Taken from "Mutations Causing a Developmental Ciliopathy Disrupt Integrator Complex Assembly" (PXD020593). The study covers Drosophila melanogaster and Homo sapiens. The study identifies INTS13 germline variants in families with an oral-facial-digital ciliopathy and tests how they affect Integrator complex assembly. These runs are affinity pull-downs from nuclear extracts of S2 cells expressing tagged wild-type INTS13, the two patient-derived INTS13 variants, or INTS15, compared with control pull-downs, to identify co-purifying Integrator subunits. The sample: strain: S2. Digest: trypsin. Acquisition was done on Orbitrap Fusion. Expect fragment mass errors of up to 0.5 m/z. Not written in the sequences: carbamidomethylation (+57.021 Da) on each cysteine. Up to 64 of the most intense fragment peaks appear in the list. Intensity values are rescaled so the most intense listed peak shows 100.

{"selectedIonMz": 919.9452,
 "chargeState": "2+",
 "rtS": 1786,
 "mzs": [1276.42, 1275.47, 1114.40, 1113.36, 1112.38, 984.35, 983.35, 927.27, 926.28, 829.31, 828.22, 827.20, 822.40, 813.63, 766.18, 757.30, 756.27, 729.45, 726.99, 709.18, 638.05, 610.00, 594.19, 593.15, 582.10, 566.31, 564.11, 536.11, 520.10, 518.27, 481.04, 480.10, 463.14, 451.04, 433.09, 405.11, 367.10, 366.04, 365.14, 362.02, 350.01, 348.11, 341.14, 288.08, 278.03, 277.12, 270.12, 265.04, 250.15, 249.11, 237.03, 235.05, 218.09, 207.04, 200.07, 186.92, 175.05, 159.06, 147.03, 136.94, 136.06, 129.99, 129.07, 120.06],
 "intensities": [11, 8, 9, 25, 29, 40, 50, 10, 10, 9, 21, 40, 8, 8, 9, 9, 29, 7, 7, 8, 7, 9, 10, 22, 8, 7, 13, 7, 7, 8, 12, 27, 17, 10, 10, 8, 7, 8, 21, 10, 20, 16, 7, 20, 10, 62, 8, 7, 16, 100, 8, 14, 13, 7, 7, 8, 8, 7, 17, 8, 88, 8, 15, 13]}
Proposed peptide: LYADTYEGVAYLDFAK, 0.99
Calculated monoisotopic mass: 1837.8774 Da
Precursor mass error: -0.9 ppm
Bond coverage: 14 of 15
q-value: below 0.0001
Precursor neutral mass: 1837.876 Da
Stretches of unproven order: L1-Y2
Ion assignments: 120.06 = Imm-F, 129.07 = y1-H2O, 136.06 = Imm-Y, 147.03 = y1, 200.07 = y2-H2O, 218.09 = y2, 249.11 = a2, 277.12 = b2, 348.11 = b3, 365.14 = y3, 463.14 = b4, 480.10 = y4, 481.04 = y4 13C, 536.11 = a5, 564.11 = b5, 593.15 = y5, 594.19 = y5 13C, 709.18 = b6-H2O, 756.27 = y6, 757.30 = y6 13C, 827.20 = y7, 926.28 = y8, 983.35 = y9, 984.35 = y9 13C, 1112.38 = y10, 1113.36 = y10 13C, 1275.47 = y11